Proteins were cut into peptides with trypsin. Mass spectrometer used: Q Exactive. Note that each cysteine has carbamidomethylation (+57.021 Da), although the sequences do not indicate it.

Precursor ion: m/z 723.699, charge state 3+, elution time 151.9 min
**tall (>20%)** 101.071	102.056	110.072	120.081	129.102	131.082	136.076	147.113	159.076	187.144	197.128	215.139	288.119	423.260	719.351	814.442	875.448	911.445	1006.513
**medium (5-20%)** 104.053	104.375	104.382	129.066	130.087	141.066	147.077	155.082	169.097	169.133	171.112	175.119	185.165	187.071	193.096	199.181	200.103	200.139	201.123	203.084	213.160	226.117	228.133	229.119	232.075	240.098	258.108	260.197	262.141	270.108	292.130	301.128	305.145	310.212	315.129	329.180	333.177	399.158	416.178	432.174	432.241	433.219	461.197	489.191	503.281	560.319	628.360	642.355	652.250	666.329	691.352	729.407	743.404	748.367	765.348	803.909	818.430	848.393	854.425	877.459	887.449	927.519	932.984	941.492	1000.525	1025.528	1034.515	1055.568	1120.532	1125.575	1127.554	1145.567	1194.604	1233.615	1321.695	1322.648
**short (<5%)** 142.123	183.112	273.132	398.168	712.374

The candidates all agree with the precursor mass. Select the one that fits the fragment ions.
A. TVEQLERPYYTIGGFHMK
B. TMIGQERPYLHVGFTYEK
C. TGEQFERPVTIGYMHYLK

Answer C: TGEQFERPVTIGYMHYLK.

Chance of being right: 0.99
Assignments:
| m/z | ion |
|---|---|
| 110.072 | imm(H) |
| 136.076 | imm(Y) |
| 159.076 | b2 |
| 102.056 | imm(E) |
| 120.081 | imm(F) |
| 131.082 | a2 |
| 147.113 | y1 |
| 129.102 | y1-H2O |
| 288.119 | b3 |
| 101.071 | imm(Q) |
| 911.445 | y7 |
| 197.128 | int PV |
| 423.260 | y3 |
| 187.071 | int GE |
| 130.087 | y1-NH3 |
| 240.098 | int EQ-H2O |
| 560.319 | y4 |
| 141.066 | b2-H2O |
| 258.108 | int EQ |
| 169.133 | int PV-CO |
| 201.123 | int VT |
| 260.197 | y2 |
| 270.108 | b3-H2O |
| 301.128 | int HY |
| 854.425 | y6 |
| 171.112 | int IG |
| 877.459 | y14 2+ |
| 1125.575 | y9 |
| 941.492 | y15 2+ |
| 416.178 | b4 |
| 489.191 | int GYMH |
| 315.129 | int GEQ |
| 1145.567 | b10 |
| 104.053 | imm(M) |
| 848.393 | b7 |
| 1034.515 | y17 2+ |
| 433.219 | int FER |
| 1127.554 | b10-H2O |
| 1321.695 | y11 |
| 183.112 | int VT-H2O |
| 398.168 | b4-H2O |
| 273.132 | int HY-CO |
Likely interfering peptide: ITLNMGVSEAVADK (2+, m/z 724.38): b2 215.139, y2 262.141, y3 333.177, y5 503.281, y8 818.430, y9 875.448, y11 1120.532, y12 1233.615